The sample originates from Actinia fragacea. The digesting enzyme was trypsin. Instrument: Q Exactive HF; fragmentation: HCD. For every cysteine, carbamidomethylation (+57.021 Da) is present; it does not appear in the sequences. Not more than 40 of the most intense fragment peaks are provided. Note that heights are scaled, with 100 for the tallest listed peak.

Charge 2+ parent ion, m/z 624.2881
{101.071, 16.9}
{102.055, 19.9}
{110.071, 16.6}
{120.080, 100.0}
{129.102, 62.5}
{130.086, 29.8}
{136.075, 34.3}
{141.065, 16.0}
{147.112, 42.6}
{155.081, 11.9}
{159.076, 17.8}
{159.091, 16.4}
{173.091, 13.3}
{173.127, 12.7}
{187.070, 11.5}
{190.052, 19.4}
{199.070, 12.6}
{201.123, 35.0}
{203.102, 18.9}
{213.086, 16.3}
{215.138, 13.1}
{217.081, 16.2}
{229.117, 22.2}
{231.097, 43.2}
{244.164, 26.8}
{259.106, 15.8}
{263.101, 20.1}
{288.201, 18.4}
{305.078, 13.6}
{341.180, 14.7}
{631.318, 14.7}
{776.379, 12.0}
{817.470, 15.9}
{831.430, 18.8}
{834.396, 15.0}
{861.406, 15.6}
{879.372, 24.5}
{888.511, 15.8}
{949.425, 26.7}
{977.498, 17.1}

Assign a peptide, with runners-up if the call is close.
[-17.0265]-QFGATECLNPK (confidence 99%)

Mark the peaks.
147.112 -> y1 +K, 244.164 -> y2 +P, 631.318 -> y5 +CLN, 861.406 -> y7 +TE, 259.106 -> b2 +[-17.0265]-QF, 129.102 -> y1-H2O, 130.086 -> y1-NH3, 341.180 -> y3-NH3, 101.071 -> imm. Q, 102.055 -> imm. E, 120.080 -> imm. F

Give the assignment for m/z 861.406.
The ion at m/z 861.406 is y7, corresponding to the last 7 residues (TECLNPK), charge 1+.